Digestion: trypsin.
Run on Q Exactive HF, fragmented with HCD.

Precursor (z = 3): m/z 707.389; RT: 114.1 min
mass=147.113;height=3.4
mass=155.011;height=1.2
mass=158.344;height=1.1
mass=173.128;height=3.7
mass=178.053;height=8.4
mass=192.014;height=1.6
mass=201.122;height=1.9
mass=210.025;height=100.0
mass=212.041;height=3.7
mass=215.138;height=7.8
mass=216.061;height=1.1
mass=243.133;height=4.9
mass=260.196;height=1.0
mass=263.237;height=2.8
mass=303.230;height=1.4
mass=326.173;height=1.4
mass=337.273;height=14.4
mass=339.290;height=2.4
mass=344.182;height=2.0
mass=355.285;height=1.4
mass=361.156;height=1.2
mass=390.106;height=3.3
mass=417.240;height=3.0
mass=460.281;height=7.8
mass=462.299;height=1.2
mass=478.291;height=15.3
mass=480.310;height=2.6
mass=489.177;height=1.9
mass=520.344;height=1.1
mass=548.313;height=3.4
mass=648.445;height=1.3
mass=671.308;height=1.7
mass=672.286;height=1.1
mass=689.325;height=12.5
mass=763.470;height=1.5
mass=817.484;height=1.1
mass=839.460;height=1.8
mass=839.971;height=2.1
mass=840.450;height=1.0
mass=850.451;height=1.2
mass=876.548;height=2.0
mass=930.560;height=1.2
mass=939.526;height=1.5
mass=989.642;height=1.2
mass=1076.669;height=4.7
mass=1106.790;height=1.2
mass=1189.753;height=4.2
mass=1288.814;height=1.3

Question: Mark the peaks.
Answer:
147.113: y1
215.138: a2
243.133: b2
260.196: y2
326.173: b3-H2O
344.182: b3
520.344: y4
648.445: y5
763.470: y6
839.460: y14^2+
876.548: y7
939.526: y16^2+
989.642: y8
1076.669: y9
1189.753: y10
1288.814: y11

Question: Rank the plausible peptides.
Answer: LETVC[+57.0215]NDVLSLLDKFLIK
Confidence: almost certain

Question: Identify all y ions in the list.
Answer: y1, y2, y4, y5, y6, y7, y8, y9, y10, y11, y14 and y16.